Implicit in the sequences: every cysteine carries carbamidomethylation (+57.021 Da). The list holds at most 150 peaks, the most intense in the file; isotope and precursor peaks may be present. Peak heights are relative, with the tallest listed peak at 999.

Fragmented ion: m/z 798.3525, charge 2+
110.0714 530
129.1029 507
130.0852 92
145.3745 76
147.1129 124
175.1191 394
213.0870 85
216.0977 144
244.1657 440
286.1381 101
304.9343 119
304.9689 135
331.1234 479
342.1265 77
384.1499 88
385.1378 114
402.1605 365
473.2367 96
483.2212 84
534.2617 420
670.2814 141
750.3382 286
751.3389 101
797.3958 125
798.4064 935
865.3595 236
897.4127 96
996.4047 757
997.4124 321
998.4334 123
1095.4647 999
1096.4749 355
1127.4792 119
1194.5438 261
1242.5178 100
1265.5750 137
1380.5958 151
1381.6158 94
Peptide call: SQDAVVMDTDSGSQR
Posterior probability: 0.99
Modifications: none
Elemental formula: C61H102N20O28S
Explained intensity: 59%
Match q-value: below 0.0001
Protein match: MCM3-like winged helix domain-containing protein (DPMN_068946, A0A9D3YYI4)
Residues: 55-69
Protein's organism: Dreissena polymorpha
Neutral mass: 1594.690 Da
Order taken from the database: S1-Q2, T9-D10, S11-Q14
Ion assignments: 175.1191: y1 | 216.0977: b2 | 286.1381: internal DAV | 331.1234: b3 | 384.1499: b4-H2O | 385.1378: b4-NH3 | 402.1605: b4 | 483.2212: b5-H2O | 534.2617: y5 | 750.3382: y7 | 751.3389: y7 iso1 | 865.3595: y8 | 996.4047: y9 | 997.4124: y9 iso1 | 1095.4647: y10 | 1096.4749: y10 iso1 | 1194.5438: y11 | 1265.5750: y12 | 1380.5958: y13

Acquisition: Taxonomy: Dreissena polymorpha. Protease for the digest: trypsin. MS used: Q Exactive.